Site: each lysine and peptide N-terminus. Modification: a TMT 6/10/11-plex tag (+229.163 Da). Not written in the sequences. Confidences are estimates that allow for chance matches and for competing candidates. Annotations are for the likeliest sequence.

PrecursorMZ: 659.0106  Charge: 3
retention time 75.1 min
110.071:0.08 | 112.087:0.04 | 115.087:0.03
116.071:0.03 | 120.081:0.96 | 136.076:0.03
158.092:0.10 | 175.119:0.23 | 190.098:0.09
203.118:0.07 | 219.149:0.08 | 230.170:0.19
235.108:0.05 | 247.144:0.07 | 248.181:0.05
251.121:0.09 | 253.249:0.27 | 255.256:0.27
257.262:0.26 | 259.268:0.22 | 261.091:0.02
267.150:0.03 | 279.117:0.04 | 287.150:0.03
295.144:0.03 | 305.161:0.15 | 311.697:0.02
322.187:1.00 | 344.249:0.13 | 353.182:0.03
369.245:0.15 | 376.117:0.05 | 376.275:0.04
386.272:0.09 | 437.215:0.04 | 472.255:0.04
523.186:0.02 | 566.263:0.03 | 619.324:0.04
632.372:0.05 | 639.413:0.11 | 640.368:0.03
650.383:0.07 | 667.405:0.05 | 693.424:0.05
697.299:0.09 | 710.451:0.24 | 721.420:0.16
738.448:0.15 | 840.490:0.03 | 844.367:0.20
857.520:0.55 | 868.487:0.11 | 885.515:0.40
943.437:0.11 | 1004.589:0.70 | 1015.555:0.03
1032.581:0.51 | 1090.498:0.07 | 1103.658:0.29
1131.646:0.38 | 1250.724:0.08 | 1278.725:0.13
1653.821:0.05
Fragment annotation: 322.187 = y2, 120.081 = Imm-F, 1004.589 = a7, 857.520 = a6, 1032.581 = b7, 885.515 = b6, 1131.646 = b8, 1103.658 = a8, 710.451 = a5, 175.119 = y1, 844.367 = y6, 230.170 = tag ion, 721.420 = b5-NH3, 305.161 = y2-NH3, 738.448 = b5, 1278.725 = b9, 868.487 = b6-NH3, 639.413 = a4, 943.437 = y7, 158.092 = y1-NH3, 386.272 = b1, 697.299 = y5, 251.121 = internal-FM-CO, 1250.724 = a9, 219.149 = internal-FV-CO, 650.383 = b4-NH3, 1090.498 = y8, 247.144 = internal-FV, 376.117 = internal-MED, 667.405 = b4, 1653.821 = b12, 112.087 = Imm-R-NH3, 279.117 = internal-FM, 437.215 = y3, 353.182 = internal-PPSA, 1015.555 = b7-NH3, 566.263 = y4, 295.144 = internal-FF, 267.150 = internal-FF-CO, 261.091 = internal-ME, 523.186 = internal-FMED
Assignment: RPPSAFFVFMEDFR [99%]
Elemental formula: C91[13C]4H136N21[15N]O22S
Monoisotopic mass: 1974.0025 Da
Precursor error: +3.8 ppm
Matched intensity: 79%
Order not shown by the fragments: P2-S4

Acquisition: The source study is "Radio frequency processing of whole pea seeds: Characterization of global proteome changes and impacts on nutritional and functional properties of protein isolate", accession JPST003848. Organism(s): Lathyrus oleraceus subsp. oleraceus. Sample details: material: seed protein isolate. The proteins underwent trypsin digestion. Instrument: Q Exactive.